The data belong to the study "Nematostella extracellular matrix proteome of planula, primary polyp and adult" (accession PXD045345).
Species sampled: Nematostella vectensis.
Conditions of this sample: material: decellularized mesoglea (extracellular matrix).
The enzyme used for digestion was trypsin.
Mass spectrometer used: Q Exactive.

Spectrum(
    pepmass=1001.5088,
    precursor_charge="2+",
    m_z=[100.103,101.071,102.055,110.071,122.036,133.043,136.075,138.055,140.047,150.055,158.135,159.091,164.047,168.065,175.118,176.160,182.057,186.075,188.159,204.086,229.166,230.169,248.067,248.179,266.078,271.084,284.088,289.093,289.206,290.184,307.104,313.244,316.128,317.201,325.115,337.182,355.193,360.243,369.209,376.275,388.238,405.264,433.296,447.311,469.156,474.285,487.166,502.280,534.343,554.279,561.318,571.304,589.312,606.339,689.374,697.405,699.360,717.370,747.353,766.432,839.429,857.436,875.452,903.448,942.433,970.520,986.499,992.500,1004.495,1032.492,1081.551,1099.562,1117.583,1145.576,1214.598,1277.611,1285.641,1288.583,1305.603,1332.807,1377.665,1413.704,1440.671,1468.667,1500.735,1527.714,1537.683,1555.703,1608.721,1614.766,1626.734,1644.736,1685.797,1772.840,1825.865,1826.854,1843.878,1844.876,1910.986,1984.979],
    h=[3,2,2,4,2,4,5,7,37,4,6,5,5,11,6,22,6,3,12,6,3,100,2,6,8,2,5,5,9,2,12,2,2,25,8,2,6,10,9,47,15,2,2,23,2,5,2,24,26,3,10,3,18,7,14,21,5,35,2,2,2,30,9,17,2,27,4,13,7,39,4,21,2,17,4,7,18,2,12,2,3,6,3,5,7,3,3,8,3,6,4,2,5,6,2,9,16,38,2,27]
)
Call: (tmt)-SANSQWELC(cam)YSAK(tmt)
ID confidence: 99%
Chemical formula: C82[13C]8H138N20[15N]2O27S
Precursor error: -0.1 ppm
Explained intensity: 67%
Bond coverage: 12 of 12
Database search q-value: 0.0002
Explained peaks:
| m/z | ion |
|---|---|
| 376.28 | y1 |
| 447.31 | y2 |
| 534.34 | y3 |
| 697.41 | y4 |
| 857.44 | y5 |
| 970.52 | y6 |
| 1099.56 | y7 |
| 1285.64 | y8 |
| 1413.70 | y9 |
| 1500.74 | y10 |
| 1614.77 | y11 |
| 1685.80 | y12 |
| 317.20 | b1 |
| 388.24 | b2 |
| 502.28 | b3 |
| 589.31 | b4 |
| 717.37 | b5 |
| 903.45 | b6 |
| 1032.49 | b7 |
| 1145.58 | b8 |
| 1305.60 | b9 |
| 1468.67 | b10 |
| 1555.70 | b11 |
| 1626.73 | b12 |
| 839.43 | y5-H2O |
| 1081.55 | y7-H2O |
| 571.30 | b4-H2O |
| 699.36 | b5-H2O |
| 1288.58 | b9-NH3 |
| 1537.68 | b11-H2O |
| 1608.72 | b12-H2O |
| 289.21 | a1 |
| 360.24 | a2 |
| 474.29 | a3 |
| 561.32 | a4 |
| 689.37 | a5 |
| 875.45 | a6 |
| 1004.50 | a7 |
| 1117.58 | a8 |
| 1277.61 | a9 |
| 1440.67 | a10 |
| 1527.71 | a11 |
| 992.50 | prec-H2O(2+) |
| 316.13 | int(WE) |
| 101.07 | immonium Q |
| 102.06 | immonium E |
| 133.04 | immonium C(cam) |
| 136.08 | immonium Y |
| 159.09 | immonium W |
| 230.17 | intact tag |